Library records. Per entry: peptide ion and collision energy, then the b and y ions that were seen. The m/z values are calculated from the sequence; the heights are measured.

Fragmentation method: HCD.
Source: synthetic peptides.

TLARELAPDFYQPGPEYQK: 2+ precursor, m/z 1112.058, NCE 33
147.113	5	y1
215.139	1	b2
275.171	5	y2
438.235	15	y3
442.277	3	b4
571.320	6	b5
664.330	17	y5
684.404	10	b6
721.352	7	y6
755.441	43	b7
818.404	100	y7
946.463	2	y8
967.521	36	b9
1109.526	5	y9
1114.589	9	b10
1256.595	9	y10
1277.652	18	b11
1405.711	62	b12
1468.674	11	y12
1559.785	5	b14

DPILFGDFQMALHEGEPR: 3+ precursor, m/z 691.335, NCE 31
175.119	9	y1
213.087	46	b2
272.172	76	y2
326.171	100	b3
362.672	6	y6++
401.214	3	y3
419.214	4	y7++
439.255	36	b4
454.733	2	y8++
458.236	24	y4
520.253	6	y9++
584.282	6	y10++
586.324	9	b5
587.278	23	y5
643.345	2	b6
657.817	22	y11++
715.330	11	y12++
724.337	53	y6
743.841	55	y13++
758.372	4	b7
817.375	89	y14++
837.421	37	y7
873.917	57	y15++
908.458	40	y8
930.459	5	y16++
1033.499	1	b9
1039.499	35	y9
1167.557	12	y10
1314.626	4	y11
1486.674	4	y13

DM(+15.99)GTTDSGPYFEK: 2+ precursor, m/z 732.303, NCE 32
147.113	28	y1
263.070	100	b2
276.155	34	y2
320.091	32	b3
421.139	15	b4
423.224	57	y3
522.186	2	b5
586.287	6	y4
637.213	3	b6
683.340	37	y5
724.245	2	b7
740.361	51	y6
781.267	2	b8
827.393	76	y7
942.420	54	y8
1043.468	72	y9
1144.516	22	y10
1201.537	100	y11